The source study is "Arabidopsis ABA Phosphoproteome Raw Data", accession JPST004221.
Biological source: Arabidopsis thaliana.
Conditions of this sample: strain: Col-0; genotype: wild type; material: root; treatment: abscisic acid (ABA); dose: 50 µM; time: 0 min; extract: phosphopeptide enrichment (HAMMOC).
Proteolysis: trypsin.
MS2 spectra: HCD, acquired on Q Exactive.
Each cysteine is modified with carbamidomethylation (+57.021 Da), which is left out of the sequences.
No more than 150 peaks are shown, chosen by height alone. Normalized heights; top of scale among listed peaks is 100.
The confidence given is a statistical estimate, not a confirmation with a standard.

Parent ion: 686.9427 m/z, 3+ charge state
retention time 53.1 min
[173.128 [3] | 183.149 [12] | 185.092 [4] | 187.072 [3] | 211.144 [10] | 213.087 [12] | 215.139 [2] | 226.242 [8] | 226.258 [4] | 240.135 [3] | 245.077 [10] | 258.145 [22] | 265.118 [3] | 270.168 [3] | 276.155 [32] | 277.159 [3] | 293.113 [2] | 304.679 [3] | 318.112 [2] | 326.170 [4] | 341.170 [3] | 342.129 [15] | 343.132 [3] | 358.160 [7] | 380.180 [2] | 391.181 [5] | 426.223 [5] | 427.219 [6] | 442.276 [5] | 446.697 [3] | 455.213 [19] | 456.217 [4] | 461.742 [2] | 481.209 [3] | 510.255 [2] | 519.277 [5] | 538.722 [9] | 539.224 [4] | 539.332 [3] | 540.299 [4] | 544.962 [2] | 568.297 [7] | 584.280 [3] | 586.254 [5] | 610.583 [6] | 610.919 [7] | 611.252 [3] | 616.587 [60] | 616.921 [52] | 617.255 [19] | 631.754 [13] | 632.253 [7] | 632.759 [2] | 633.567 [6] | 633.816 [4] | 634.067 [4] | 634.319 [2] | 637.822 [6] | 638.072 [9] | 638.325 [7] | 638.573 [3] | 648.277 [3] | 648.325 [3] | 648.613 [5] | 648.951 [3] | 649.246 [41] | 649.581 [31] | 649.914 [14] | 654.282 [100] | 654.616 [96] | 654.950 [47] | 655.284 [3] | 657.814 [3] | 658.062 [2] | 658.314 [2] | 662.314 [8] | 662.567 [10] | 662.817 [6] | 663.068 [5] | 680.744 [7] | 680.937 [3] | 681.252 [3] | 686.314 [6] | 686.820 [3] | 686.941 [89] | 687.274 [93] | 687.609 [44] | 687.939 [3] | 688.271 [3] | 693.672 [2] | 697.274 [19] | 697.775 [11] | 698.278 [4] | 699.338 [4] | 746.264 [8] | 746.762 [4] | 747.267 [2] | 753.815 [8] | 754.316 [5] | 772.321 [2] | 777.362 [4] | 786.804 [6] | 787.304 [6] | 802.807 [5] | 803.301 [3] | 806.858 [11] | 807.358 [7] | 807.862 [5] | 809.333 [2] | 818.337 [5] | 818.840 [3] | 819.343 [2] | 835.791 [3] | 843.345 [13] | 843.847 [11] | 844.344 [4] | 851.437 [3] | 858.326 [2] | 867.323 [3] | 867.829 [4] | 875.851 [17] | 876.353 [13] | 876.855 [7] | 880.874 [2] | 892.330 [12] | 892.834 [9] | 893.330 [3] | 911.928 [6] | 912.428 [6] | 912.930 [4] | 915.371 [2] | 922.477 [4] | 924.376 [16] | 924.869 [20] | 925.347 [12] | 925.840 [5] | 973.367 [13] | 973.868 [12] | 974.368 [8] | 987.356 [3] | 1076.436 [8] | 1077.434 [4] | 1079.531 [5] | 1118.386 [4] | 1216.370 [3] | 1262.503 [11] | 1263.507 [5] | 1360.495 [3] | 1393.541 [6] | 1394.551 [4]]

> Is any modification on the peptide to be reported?
Yes, as follows: phosphorylation on S10.

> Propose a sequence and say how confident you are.
LPDEIMGEDS[Phospho]DEEKDEK
Confidence: confident
Other possibilities: -

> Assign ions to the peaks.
[(183.149, "a2"), (185.092, "int PD-28"), (187.072, "int GE"), (211.144, "b2"), (213.087, "int PD"), (245.077, "int DE"), (258.145, "y2-18"), (276.155, "y2"), (277.159, "y2 iso1"), (318.112, "int MGE"), (326.170, "b3"), (342.129, "int PDE"), (343.132, "int PDE iso1"), (358.160, "int DEI"), (380.180, "y6-18(2+)"), (391.181, "y3"), (427.219, "a4"), (446.697, "y7(2+)"), (455.213, "b4"), (456.217, "b4 iso1"), (481.209, "y8-98(2+)"), (519.277, "y4"), (538.722, "y9-98(2+)"), (539.224, "y9-98(2+) iso1"), (540.299, "a5"), (568.297, "b5"), (586.254, "int PDEIM"), (631.754, "y11-98(2+)"), (632.253, "y11-98(2+) iso1"), (632.759, "y11-98(2+) iso2"), (648.325, "y5"), (649.246, "y16(3+)"), (649.581, "y16(3+) iso1"), (649.914, "y16(3+) iso2"), (654.282, "p-98(3+)"), (654.616, "p-98(3+) iso1"), (654.950, "p-98(3+) iso2"), (655.284, "p-98(3+) iso3"), (680.744, "y11(2+)"), (680.937, "p-18(3+)"), (686.941, "p(3+)"), (687.274, "p(3+) iso1"), (687.609, "p(3+) iso2"), (687.939, "p(3+) iso3"), (697.274, "y12-98(2+)"), (697.775, "y12-98(2+) iso1"), (698.278, "y12-98(2+) iso2"), (699.338, "b6"), (746.264, "y12(2+)"), (746.762, "y12(2+) iso1"), (747.267, "y12(2+) iso2"), (753.815, "y13-98(2+)"), (754.316, "y13-98(2+) iso1"), (777.362, "y6"), (802.807, "y13(2+)"), (803.301, "y13(2+) iso1"), (818.337, "y14-98(2+)"), (818.840, "y14-98(2+) iso1"), (819.343, "y14-98(2+) iso2"), (843.345, "b15-98(2+)"), (843.847, "b15-98(2+) iso1"), (844.344, "b15-98(2+) iso2"), (858.326, "y14-18(2+)"), (867.323, "y14(2+)"), (867.829, "y14(2+) iso1"), (875.851, "y15-98(2+)"), (876.353, "y15-98(2+) iso1"), (876.855, "y15-98(2+) iso2"), (892.330, "b15(2+)"), (892.834, "b15(2+) iso1"), (893.330, "b15(2+) iso2"), (924.376, "y16-98(2+)"), (973.367, "y16(2+)"), (973.868, "y16(2+) iso1"), (974.368, "y16(2+) iso2"), (1076.436, "y9-98"), (1077.434, "y9-98 iso1"), (1262.503, "y11-98"), (1263.507, "y11-98 iso1"), (1393.541, "y12-98"), (1394.551, "y12-98 iso1")]